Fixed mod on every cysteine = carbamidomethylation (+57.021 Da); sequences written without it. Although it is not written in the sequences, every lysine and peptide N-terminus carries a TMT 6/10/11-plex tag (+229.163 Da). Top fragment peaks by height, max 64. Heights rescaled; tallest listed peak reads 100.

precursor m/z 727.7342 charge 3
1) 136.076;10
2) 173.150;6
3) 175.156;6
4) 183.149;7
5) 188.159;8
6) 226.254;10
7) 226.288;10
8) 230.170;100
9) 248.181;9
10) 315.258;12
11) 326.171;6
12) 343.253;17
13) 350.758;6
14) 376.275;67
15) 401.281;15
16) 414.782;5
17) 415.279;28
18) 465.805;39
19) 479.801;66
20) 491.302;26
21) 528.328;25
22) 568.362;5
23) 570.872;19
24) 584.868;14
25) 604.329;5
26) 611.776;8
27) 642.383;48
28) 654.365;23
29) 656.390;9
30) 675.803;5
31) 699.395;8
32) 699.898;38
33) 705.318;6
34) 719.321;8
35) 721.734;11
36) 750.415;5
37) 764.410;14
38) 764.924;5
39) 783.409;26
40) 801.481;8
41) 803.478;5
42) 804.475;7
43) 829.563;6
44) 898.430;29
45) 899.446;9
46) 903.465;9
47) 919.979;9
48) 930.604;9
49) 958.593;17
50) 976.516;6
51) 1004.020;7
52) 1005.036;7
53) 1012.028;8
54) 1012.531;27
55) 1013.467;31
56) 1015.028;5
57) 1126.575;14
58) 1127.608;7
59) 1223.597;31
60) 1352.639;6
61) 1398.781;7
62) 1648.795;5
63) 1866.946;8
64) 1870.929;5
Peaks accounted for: 376.275 is y1+ +K; 491.302 is y2+ +D; 654.365 is y3+ +Y; 783.409 is y4+ +E; 898.430 is y5+ +D; 1013.467 is y6+ +D; 1223.597 is y8+ +PL; 1352.639 is y9+ +E; 919.979 is y11++ +KE; 343.253 is b1+ +I; 350.758 is b2++ +K; 829.563 is b3+ +E; 415.279 is b3++; 958.593 is b4+ +E; 479.801 is b4++; 528.328 is b5++ +P; 584.868 is b6++ +L; 642.383 is b7++ +D; 1398.781 is b8+ +D; 699.898 is b8++; 764.410 is b9++ +E; 903.465 is b11++ +YD; 315.258 is a1+; 930.604 is a4+; 721.734 is parent-H2O+++; 326.171 is int(PLD); 136.076 is imm Y; 230.170 is whole tag
Putative peptide: IKEEPLDDEYDK
Reliability: 99%
Next best: none
Modified residues: only the fixed ones; Theoretical neutral mass: 2180.1821 Da; Explained intensity: 68%; Taxon: Homo sapiens

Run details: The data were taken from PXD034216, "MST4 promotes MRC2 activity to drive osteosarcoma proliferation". Species of origin: Homo sapiens. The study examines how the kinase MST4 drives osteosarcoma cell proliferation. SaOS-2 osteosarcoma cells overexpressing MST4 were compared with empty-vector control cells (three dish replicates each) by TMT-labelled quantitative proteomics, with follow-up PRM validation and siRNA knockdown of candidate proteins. Experimental condition: strain: SaOS-2; material: osteosarcoma cells; tmt mix: MST4 overexpression and empty vector control, three replicates each. Digestion protease: trypsin. For these measurements the instrument was Orbitrap Fusion and fragmentation was done by HCD.